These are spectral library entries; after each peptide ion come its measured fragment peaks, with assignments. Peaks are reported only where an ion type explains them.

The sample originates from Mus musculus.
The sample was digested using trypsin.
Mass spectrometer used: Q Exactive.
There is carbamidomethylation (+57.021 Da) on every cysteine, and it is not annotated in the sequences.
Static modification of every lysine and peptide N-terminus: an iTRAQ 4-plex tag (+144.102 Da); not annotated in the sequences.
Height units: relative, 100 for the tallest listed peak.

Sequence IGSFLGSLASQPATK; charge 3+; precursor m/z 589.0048
120.081 21 immonium F
145.108 36 whole tag
230.198 7 a1
258.193 12 b1
291.215 100 y1
392.263 19 y2
463.299 11 y3
531.305 6 b4-H2O
549.316 16 b4
560.353 51 y4
662.401 9 b5
719.422 13 b6
788.444 26 b7-H2O
806.454 21 b7
Conf.: 99%

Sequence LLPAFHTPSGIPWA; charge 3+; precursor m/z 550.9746
110.071 49 immonium H
120.081 55 immonium F
145.109 61 whole tag
159.092 52 immonium W
224.103 21 internal PSG-H2O
242.113 41 internal PSG
256.144 65 internal PW-CO
258.193 37 b1
276.134 26 y2
284.139 77 internal PW
371.278 35 b2
373.186 43 y3
412.251 58 b6++
462.774 100 b7++
539.366 32 b4
574.322 59 b10-H2O++
583.327 46 b10++
686.436 72 b5
823.497 21 b6
924.540 26 b7
Conf.: 99%